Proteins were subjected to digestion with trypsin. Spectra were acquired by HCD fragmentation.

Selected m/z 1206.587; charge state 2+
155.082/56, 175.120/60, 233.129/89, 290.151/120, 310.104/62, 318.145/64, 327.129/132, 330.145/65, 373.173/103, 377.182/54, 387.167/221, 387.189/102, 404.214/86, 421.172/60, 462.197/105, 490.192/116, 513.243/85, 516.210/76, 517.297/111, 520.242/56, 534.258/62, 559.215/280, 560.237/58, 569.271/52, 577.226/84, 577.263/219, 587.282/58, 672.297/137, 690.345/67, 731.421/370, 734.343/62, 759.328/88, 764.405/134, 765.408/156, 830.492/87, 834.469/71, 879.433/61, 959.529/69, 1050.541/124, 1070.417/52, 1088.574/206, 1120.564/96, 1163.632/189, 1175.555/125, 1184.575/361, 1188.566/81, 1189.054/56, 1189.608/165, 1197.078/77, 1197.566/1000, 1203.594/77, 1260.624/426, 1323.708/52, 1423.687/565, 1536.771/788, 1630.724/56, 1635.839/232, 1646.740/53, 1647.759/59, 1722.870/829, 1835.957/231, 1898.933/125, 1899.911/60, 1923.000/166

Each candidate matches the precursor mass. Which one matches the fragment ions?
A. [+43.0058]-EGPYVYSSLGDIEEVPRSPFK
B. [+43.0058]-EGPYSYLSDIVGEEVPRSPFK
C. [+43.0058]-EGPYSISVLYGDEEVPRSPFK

C
In terms of matched b and y ions, the counts are 8 for A, 10 for B and 16 for C.

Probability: 0.99
Annotated peaks:
- 731.421: y6
- 830.492: y7
- 959.529: y8
- 1088.574: y9
- 1203.594: y10
- 1260.624: y11
- 1423.687: y12
- 1536.771: y13
- 1635.839: y14
- 1722.870: y15
- 1835.957: y16
- 1923.000: y17
- 1120.564: y20^2
- 327.129: b3
- 490.192: b4
- 577.226: b5
- 559.215: b5-H2O
- 672.297: b6-H2O
- 759.328: b7-H2O
- 462.197: a4
- 155.082: int(GP)
- 318.145: int(GPY)